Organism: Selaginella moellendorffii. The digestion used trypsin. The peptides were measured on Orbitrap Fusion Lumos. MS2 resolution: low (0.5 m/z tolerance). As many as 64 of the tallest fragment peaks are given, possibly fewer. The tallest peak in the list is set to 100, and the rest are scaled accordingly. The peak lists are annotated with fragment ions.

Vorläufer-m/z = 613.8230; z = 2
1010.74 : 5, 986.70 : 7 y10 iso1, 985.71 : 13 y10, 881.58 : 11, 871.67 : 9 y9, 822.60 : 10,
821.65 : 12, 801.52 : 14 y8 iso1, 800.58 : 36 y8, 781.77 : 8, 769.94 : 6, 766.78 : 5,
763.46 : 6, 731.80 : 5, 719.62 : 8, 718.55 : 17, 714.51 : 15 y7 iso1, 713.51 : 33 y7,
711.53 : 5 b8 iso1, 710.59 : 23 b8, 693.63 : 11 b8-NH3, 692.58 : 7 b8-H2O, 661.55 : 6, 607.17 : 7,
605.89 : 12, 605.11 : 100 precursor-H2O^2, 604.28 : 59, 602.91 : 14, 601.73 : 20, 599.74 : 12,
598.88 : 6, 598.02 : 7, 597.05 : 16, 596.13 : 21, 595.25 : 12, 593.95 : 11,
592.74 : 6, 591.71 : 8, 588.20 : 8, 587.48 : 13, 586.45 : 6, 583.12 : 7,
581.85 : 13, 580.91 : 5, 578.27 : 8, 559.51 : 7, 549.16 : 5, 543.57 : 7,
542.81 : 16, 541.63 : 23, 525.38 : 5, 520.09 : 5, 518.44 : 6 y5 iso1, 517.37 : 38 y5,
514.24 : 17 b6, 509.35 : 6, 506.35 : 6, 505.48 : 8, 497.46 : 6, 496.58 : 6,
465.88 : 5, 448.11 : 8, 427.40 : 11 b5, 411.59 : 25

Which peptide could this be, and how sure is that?
AAVNASPVPSGEK [firm]

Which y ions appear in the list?
y5, y7, y8, y9 and y10.

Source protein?
Uncharacterized protein (SELMODRAFT_109958, D8S6N9), residues 2 to 14.